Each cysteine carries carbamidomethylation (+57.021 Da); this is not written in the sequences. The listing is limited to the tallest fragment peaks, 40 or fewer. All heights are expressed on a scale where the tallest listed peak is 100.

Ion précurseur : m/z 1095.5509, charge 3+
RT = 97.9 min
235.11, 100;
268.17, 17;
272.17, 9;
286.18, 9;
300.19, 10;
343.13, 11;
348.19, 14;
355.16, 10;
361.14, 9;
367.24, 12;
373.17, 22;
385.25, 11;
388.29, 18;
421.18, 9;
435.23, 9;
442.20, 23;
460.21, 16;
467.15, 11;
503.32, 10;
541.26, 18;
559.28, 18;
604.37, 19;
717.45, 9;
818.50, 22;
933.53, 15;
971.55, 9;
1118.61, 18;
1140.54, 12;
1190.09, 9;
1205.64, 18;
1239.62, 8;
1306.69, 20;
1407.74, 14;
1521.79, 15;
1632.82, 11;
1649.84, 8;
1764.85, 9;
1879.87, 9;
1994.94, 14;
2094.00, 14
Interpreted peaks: [(388.29, "y3"), (503.32, "y4"), (604.37, "y5"), (717.45, "y6"), (818.50, "y7"), (933.53, "y8"), (1118.61, "y10"), (1205.64, "y11"), (1306.69, "y12"), (1407.74, "y13"), (1521.79, "y14"), (1649.84, "y15"), (1764.85, "y16"), (1879.87, "y17"), (1994.94, "y18"), (2094.00, "y19"), (1140.54, "y21^2+"), (1190.09, "y22^2+"), (1239.62, "y23^2+"), (235.11, "b2"), (348.19, "b3"), (435.23, "b4"), (1632.82, "y15-17"), (268.17, "int. VVS-18"), (286.18, "int. VVS"), (300.19, "int. TVV"), (373.17, "int. LSGD"), (385.25, "int. VVVS")]
Top candidate: AYLSGDTVVVSVVDDDQNTTSGQDTLTDKLK
Probability correct: 0.90
Mods: none | Chemical formula: C138H226N36O56 | Calculated mass: 3283.5943 Da | Mass error: +11.1 ppm | Cleavages seen: 22 of 30 | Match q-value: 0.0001 | Observed mass: 3283.631 Da | Order not fixed by the main ion series: A1-Y2, G5-V8, S11-V12, G22-Q23, K29-K31

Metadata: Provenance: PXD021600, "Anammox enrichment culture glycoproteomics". Species listed for the study: Candidatus Kuenenia stuttgartensis and Candidatus Brocadia sapporoensis. The study characterises the surface-layer protein glycosylation of anammox bacteria, mainly Ca. Kuenenia stuttgartiensis, using a new untargeted glycoproteomics approach that bins glycan masses from high-resolution shotgun proteomics data. Enrichment culture biomass and a gel-isolated putative surface-layer protein of Ca. Brocadia sapporoensis were analysed. Digested with trypsin. The instrument in this experiment was Q Exactive; ions were fragmented by HCD.